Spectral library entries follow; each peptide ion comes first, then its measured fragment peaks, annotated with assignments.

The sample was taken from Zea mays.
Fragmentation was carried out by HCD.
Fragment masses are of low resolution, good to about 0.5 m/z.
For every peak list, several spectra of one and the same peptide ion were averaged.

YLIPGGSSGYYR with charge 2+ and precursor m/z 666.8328
129.2 = 3
136.0 = 16
155.1 = 3
175.1 = 3 [y1]
199.2 = 1
212.2 = 2
249.2 = 41 [a2]
250.2 = 4
276.5 = 2
277.2 = 40 [b2]
278.1 = 5
299.2 = 1
338.2 = 1 [y2]
361.3 = 2
390.3 = 1
463.4 = 2
472.3 = 31 [y9²⁺]
472.9 = 11
529.0 = 4 [y10²⁺]
558.3 = 2 [y4]
578.4 = 1
645.4 = 3 [y5]
732.4 = 3 [y6]
789.4 = 8 [y7]
790.5 = 2 [y7 iso1]
846.5 = 26 [y8]
847.5 = 6 [y8 iso1]
883.5 = 1
925.5 = 3 [y9-H2O]
926.5 = 4 [y9-NH3]
927.5 = 1 [y9-NH3 iso1]
942.9 = 2
943.5 = 100 [y9]
944.5 = 37 [y9 iso1]
945.7 = 1
1056.6 = 6 [y10]
1057.6 = 2 [y10 iso1]
Confidence in the match: secure